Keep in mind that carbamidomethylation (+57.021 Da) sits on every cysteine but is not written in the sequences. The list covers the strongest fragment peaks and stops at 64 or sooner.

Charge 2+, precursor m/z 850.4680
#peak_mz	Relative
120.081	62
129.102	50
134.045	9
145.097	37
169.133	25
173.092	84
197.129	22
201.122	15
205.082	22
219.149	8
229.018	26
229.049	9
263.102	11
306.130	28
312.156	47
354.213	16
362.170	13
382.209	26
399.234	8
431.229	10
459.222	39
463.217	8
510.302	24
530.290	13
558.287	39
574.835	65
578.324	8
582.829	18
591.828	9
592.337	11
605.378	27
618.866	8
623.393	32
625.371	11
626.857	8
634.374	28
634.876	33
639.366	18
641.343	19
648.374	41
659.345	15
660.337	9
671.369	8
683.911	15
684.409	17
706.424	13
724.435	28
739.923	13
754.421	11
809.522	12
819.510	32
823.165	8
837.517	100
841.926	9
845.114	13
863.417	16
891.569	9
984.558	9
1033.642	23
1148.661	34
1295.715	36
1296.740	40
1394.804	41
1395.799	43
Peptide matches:
* KN[Ammonia-loss]GVKITLPVDFVTAD (fair, 65%)
* none of these (speculative, 35%)
Measured neutral mass: 1698.921 Da
Interpreted peaks: imm F 120.081, y(1) 134.045, int(TA-CO) 145.097, int(PV-CO) 169.133, int(TA) 173.092, int(PV) 197.129, int(VT) 201.122, y(2) 205.082, int(DF) 263.102, y(3) 306.130, int(PVD) 312.156, a(4) 354.213, int(VDF) 362.170, b(4) 382.209, int(PVDF) 459.222, int(DFVT) 463.217, b(5) 510.302, b(11)++ 574.835, b(6)-H2O 605.378, b(6) 623.393, b(12)-H2O++ 639.366, b(12)++ 648.374, int(PVDFVT) 659.345, b(7)-H2O 706.424, b(7) 724.435, b(14)-NH3++ 739.923, a(8) 809.522, b(8)-H2O 819.510, b(8) 837.517, y(8) 863.417, b(10) 1033.642, b(11) 1148.661, b(13) 1394.804, b(13) M+1 1395.799

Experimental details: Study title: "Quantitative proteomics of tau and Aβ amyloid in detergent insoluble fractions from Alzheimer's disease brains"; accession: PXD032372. The sample was sourced from Homo sapiens. Proteolytic enzyme: Lys-N. Instrument used: Orbitrap Eclipse. Fragmentation used: HCD.